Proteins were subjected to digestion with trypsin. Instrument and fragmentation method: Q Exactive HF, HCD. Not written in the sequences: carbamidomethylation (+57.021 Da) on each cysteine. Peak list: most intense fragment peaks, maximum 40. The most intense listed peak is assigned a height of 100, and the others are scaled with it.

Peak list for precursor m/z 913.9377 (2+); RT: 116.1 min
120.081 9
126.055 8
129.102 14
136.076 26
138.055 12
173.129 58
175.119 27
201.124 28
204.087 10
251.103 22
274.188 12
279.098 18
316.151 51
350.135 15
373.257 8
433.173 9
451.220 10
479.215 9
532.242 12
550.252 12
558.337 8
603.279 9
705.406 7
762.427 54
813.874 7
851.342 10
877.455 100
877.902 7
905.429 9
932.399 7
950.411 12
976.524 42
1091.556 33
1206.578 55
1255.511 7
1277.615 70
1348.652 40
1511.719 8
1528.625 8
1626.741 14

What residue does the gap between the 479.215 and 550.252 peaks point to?
Observed difference: 71.037. Matching residue: alanine (A). Residue mass: 71.037.

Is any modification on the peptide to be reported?
Yes, the peptide bears deamidation on N10.

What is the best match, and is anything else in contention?
- TVDYAADDVN[Deamidated]GFNAVVR - almost certain, 99%

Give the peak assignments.
877.455 → y8
1277.615 → y12
173.129 → a2
1206.578 → y11
762.427 → y7
316.151 → b3
976.524 → y9
1348.652 → y13
1091.556 → y10
201.124 → b2
175.119 → y1
136.076 → Imm-Y
251.103 → internal DY-CO
279.098 → internal DY
350.135 → internal DYA
1626.741 → y15
274.188 → y2
550.252 → b5
532.242 → b5-H2O
950.411 → b9
451.220 → a4
851.342 → b8
120.081 → Imm-F
479.215 → b4
603.279 → b6-H2O
1511.719 → y14
558.337 → y5
373.257 → y3
705.406 → y6
932.399 → b9-H2O
813.874 → y15 2+

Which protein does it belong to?
Putative cuticle protein (BmorCPR59, C0H6Q1), residues 74 to 90 (not unique: other genes encoding it, 1).

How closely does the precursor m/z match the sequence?
Calculated m/z: 913.9314; error: +6.9 ppm.

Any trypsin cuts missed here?
None.